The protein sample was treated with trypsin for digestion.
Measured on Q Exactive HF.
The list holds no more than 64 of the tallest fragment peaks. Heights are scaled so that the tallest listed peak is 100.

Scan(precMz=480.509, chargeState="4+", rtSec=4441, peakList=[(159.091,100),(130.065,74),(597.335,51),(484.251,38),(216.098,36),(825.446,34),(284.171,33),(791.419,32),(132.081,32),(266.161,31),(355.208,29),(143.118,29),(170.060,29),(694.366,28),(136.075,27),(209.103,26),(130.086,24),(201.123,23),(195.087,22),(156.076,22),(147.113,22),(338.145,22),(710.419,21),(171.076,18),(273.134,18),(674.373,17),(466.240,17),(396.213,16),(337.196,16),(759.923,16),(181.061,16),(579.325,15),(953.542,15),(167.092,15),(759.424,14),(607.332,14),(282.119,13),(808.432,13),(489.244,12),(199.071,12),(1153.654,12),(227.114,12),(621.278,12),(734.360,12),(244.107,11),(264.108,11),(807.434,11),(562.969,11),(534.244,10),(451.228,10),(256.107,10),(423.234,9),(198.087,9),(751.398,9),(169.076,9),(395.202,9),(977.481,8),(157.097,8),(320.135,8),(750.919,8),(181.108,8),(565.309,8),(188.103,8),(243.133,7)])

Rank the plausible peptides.
TNWGIGHSIKDILEAHK (confidence 0.99)

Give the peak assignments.
159.091 (immonium W); 597.335 (y5+); 484.251 (y4+); 216.098 (b2+); 825.446 (y7+); 284.171 (y2+); 266.161 (y2-H2O+); 355.208 (y3+); 209.103 (internal AH); 130.086 (y1-NH3+); 201.123 (internal SI); 195.087 (internal GH); 147.113 (y1+); 338.145 (internal EAH); 710.419 (y6+); 674.373 (y12++); 466.240 (y4-H2O+); 337.196 (y3-H2O+); 759.923 (y14++ isotope); 579.325 (y5-H2O+); 953.542 (y8+); 167.092 (internal GH-CO); 759.424 (y14++); 282.119 (internal GHS); 199.071 (b2-NH3+); 1153.654 (y10+); 244.107 (internal WG); 264.108 (internal GHS-H2O); 807.434 (y7-H2O+); 451.228 (internal LEAH); 198.087 (b2-H2O+); 395.202 (internal IGHS); 320.135 (internal EAH-H2O); 750.919 (y14-NH3++); 181.108 (internal AH-CO); 188.103 (a2+); 243.133 (internal LE)

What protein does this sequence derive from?
Photosystem I P700 chlorophyll a apoprotein A1 (psaA, A0A1D8DD66), residues 311 to 327 (other genes whose proteins hold it: 3).

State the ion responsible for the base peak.
Ion immonium W is the peak at m/z 159.091: the immonium ion of tryptophan.

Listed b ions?
b2.